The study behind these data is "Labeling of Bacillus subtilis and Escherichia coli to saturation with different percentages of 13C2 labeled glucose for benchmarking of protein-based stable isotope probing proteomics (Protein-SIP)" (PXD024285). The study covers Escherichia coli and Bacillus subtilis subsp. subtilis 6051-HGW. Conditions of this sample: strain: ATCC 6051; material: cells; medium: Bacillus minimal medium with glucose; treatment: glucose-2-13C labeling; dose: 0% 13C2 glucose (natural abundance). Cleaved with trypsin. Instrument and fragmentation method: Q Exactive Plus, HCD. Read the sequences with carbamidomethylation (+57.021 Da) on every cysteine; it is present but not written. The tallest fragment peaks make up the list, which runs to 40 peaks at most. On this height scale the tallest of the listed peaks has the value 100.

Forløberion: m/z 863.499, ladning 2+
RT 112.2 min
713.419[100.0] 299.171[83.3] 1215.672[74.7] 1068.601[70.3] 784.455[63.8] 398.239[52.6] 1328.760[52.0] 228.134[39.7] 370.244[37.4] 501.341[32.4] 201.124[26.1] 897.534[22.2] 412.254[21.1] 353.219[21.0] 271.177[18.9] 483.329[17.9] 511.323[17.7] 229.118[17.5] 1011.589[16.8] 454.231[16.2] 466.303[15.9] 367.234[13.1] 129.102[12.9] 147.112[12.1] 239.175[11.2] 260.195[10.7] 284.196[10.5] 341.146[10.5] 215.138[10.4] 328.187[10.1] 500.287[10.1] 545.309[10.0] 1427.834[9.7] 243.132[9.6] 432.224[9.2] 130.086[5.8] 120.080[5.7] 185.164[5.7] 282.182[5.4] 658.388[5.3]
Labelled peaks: 120.080 [immonium F], 129.102 [y_1-18], 130.086 [y_1-17], 147.112 [y_1], 228.134 [b_3], 260.195 [y_2], 271.177 [a_4], 282.182 [int LAP], 284.196 [int LAV], 299.171 [b_4], 341.146 [int APDG], 370.244 [a_5], 398.239 [b_5], 432.224 [int LFGN], 454.231 [int PDGAI], 483.329 [a_6], 501.341 [y_5], 511.323 [b_6], 658.388 [b_7], 713.419 [y_7], 784.455 [y_8], 897.534 [y_9], 1011.589 [y_10], 1068.601 [y_11], 1215.672 [y_12], 1328.760 [y_13], 1427.834 [y_14]
ID: GGLAVLFGNLAPDGAIIK (confidence 0.99)
Molecular formula: C80H132N20O22 | Explained intensity: 82% | Bonds covered: 12 of 17 | Source protein: Dihydroxy-acid dehydratase (ilvD, P51785) | Position in protein: 376-393 | Species: Bacillus subtilis